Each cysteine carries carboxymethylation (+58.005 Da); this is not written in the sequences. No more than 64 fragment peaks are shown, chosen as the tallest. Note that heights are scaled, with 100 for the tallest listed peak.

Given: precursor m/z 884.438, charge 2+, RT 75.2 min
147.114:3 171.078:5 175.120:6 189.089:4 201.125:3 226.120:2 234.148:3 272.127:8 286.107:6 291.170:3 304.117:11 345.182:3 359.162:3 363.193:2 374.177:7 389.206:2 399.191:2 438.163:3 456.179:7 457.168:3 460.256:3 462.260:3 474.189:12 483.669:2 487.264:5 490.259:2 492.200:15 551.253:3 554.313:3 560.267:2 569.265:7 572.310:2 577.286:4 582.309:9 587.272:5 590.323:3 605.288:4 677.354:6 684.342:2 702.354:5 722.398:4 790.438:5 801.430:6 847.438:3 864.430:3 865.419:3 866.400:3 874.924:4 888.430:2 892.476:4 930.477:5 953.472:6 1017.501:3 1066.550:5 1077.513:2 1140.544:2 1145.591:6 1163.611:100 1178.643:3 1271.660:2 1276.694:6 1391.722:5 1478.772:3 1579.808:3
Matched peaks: 1163.61: y10+ | 492.20: b5+ | 474.19: b5-H2O+ | 304.12: int. TSD | 582.31: y10++ | 272.13: b3-H2O+ | 374.18: int. PLM[Dioxidation] | 953.47: y8+ | 677.35: y6+ | 1276.69: y11+ | 286.11: int. TSD-H2O | 1145.59: y10-H2O+ | 790.44: y7+ | 702.35: int. PLM[Dioxidation]LSQ | 171.08: b2-H2O+ | 1066.55: y9+ | 487.26: int. IPLM[Dioxidation] | 587.27: b6-H2O+ | 1391.72: y12+ | 577.29: a6+ | 189.09: b2+ | 605.29: b6+ | 234.15: y2+ | 359.16: b4-H2O+ | 590.32: y5+ | 147.11: y1+ | 1579.81: y14+ | 462.26: y4+ | 345.18: y3-H2O+ | 201.13: int. LS | 363.19: y3+ | 572.31: y5-H2O+
Interpretation: STTSDIPLM[Dioxidation]LSQVESK
Probability correct: 90%
Modifications: dioxidation on M9
Elemental formula: C73H126N18O30S
Bond coverage: 13 of 15
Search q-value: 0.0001
Precursor neutral mass: 1766.861 Da
Order not shown by the fragments: S1-T2, T3-S4

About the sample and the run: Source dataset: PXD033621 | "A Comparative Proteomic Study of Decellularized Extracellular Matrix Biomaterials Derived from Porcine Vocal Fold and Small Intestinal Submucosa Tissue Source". Species of origin: Sus scrofa. Sample details: material: small intestinal submucosa; treatment: decellularized (commercial). Enzyme: trypsin. Acquisition was done on Orbitrap Fusion.